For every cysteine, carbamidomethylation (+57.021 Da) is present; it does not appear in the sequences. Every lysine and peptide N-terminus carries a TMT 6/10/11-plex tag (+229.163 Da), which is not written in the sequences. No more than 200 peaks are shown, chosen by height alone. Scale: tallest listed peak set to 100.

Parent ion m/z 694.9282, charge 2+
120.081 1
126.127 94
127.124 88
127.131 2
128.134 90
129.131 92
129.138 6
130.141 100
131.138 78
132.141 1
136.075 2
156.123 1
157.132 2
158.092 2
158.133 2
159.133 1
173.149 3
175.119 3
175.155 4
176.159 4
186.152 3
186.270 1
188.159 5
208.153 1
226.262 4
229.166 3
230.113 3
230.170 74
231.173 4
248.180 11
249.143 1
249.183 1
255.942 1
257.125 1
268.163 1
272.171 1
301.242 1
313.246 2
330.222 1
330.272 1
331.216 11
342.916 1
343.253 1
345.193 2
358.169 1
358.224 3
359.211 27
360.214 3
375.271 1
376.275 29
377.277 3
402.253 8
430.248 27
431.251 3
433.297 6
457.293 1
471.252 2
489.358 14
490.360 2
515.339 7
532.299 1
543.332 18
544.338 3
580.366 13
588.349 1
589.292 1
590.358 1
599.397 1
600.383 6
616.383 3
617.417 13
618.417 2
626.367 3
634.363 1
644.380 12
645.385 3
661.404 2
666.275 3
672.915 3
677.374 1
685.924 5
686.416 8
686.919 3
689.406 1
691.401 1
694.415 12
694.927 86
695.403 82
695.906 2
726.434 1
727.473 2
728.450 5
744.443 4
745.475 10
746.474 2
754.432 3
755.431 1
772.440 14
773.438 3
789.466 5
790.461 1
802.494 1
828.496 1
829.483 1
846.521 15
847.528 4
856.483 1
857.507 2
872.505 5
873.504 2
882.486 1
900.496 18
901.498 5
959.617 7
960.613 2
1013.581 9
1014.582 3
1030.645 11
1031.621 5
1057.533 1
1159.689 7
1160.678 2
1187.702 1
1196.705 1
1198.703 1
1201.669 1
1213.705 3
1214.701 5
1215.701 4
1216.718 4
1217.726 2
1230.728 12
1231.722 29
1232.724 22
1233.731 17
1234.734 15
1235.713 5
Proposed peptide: EALTQQLK (99%)
Calculated monoisotopic mass: 1387.8441 Da
Precursor error: -1.6 ppm
Bonds covered: 7 of 7
Residues the ladder does not order: none
Ions assigned: reporter ion 126.127, reporter ion 127.124, reporter ion 127.131, reporter ion 128.134, reporter ion 129.131, reporter ion 129.138, reporter ion 130.141, reporter ion 131.138, reporter ion 13C 132.141, int(TQ) 230.113, tag ion 230.170, tag ion 13C 231.173, int(QQ) 257.125, a1 331.216, int(TQQ) 358.169, b1 359.211, b1 13C 360.214, y1 376.275, y1 13C 377.277, a2 402.253, b2 430.248, b2 13C 431.251, int(LTQQ) 471.252, y2 489.358, y2 13C 490.360, a3 515.339, b3 543.332, b3 13C 544.338, a4 616.383, y3 617.417, y3 13C 618.417, b4-18 626.367, b4 644.380, b4 13C 645.385, prec-18^2 685.924, prec-17^2 686.416, prec-17^2 13C 686.919, prec^2 694.927, y4-17 728.450, a5 744.443, y4 745.475, y4 13C 746.474, b5-18 754.432, b5-18 13C 755.431, b5 772.440, b5 13C 773.438, y5 846.521, y5 13C 847.528, a6 872.505, a6 13C 873.504, b6-18 882.486, b6 900.496, b6 13C 901.498, b7 1013.581, b7 13C 1014.582, y7 1030.645

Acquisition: Biological source: Homo sapiens. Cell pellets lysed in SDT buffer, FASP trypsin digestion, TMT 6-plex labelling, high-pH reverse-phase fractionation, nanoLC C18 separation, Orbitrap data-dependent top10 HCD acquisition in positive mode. Conditions of this sample: strain: SaOS-2; material: osteosarcoma cells; tmt mix: MST4 overexpression and empty vector control, three replicates each. Digestion protease: trypsin. How were the spectra acquired? On Orbitrap Fusion, using HCD.